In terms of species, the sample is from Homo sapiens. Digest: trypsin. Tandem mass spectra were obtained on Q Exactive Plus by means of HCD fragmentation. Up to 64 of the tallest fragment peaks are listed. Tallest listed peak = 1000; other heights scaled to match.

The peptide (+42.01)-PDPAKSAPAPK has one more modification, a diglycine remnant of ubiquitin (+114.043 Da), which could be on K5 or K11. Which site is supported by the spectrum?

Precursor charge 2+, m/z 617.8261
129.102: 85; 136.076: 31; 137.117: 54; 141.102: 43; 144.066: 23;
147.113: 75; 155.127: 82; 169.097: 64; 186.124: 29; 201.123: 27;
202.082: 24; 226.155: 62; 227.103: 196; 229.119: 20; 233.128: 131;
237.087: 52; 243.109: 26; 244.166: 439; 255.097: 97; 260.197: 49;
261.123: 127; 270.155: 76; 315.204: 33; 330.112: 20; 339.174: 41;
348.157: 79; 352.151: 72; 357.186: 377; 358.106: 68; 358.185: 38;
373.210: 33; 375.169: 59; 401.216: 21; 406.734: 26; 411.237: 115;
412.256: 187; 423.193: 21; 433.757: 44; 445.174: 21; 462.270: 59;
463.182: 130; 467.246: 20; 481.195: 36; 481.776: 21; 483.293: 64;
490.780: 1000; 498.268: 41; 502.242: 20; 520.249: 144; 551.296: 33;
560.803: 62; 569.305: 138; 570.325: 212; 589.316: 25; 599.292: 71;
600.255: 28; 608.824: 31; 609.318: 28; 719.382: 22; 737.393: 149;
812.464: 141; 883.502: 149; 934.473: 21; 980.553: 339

The site is K5, and the peptide is written (+42.01)-PDPAK(+114.04)SAPAPK. Compatible with y(2) at 244.166, y(4) at 412.256 and y(6) at 570.325: K5. Not compatible: K11.

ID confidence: secure, 99%
Peaks accounted for: y(1) (147.113); y(2) (244.166); y(3) (315.204); y(4) (412.256); y(5) (483.293); y(6) (570.325); y(7) (812.464); y(7)(2+) (406.734); y(8) (883.502); y(9) (980.553); y(9)(2+) (490.780); b(2) (255.097); b(3) (352.151); y(1)-H2O (129.102); y(2)-H2O (226.155); y(9)-H2O(2+) (481.776); b(2)-H2O (237.087); a(2) (227.103); parent-H2O(2+) (608.824); parent-NH3(2+) (609.318); internal PA-CO (141.102); internal PA (169.097); internal AK(+114.04)S (401.216); internal PAK(+114.04) (411.237); internal PAK(+114.04)S (498.268); internal PAK(+114.04)SA (569.305)